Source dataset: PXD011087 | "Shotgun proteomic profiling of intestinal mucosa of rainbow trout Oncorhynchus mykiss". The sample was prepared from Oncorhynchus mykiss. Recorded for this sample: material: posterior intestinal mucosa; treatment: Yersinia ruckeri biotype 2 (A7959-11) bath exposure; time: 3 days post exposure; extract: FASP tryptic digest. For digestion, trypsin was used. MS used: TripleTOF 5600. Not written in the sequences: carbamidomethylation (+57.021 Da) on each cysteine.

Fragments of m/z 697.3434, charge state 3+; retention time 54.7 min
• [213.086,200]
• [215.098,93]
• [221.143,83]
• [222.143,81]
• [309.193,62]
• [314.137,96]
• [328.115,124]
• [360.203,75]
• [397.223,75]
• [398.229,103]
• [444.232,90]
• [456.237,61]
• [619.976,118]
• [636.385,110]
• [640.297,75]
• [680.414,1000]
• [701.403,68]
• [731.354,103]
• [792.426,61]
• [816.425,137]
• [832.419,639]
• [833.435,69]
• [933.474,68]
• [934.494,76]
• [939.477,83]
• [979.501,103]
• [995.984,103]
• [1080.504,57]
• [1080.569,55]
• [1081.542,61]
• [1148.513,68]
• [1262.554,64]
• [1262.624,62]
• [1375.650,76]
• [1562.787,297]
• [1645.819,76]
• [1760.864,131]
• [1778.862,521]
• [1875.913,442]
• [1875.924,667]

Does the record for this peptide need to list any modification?
The answer is no.

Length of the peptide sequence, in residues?
It contains 18 residues.

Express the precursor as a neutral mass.
Neutral mass: 2089.008 Da; formula: (m/z − 1.00728) × 3.

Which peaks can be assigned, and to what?
360.20 is y3+ +NAR, 731.35 is y6+ +LEE, 444.23 is y7++ +R, 640.30 is y10++ +NYD, 1562.79 is y13+ +GLI, 832.42 is y14++ +T, 1778.86 is y15+ +D, 1875.92 is y16+ +P, 995.98 is y17++ +D, 1148.51 is y9-NH3+, 1262.55 is y10-NH3+, 1375.65 is y11-NH3+, 1645.82 is y14-H2O+, 1760.86 is y15-H2O+, 213.09 is int(DP), 328.12 is int(DPD)

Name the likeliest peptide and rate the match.
VDPDTGLINYDRLEENAR
Posterior probability: 99%

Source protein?
Serine hydroxymethyltransferase (A0A8K9VCE1), residues 175 to 192 (not unique: other genes encoding it, 10).